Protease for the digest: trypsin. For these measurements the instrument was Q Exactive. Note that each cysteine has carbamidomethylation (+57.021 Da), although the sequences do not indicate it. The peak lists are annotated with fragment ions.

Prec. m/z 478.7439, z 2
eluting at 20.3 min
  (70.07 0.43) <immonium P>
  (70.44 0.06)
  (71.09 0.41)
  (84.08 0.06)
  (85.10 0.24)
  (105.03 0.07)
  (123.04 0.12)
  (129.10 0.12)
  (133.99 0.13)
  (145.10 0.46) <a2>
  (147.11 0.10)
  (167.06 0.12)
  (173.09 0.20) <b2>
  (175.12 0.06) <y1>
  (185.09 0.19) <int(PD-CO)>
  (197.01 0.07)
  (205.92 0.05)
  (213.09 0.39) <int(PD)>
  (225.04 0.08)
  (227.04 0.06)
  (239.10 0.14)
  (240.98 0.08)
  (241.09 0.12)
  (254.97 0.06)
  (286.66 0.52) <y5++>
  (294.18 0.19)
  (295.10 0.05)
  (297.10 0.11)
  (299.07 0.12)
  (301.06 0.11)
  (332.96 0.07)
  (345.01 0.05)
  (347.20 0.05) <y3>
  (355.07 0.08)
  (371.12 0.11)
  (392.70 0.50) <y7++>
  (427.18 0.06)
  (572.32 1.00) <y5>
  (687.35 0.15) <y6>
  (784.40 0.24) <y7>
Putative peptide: TAPDPQTAR (confidence 99%)
Explained intensity: 58% | Backbone bonds with an ion: 5 of 8 | Precursor neutral mass: 955.473 Da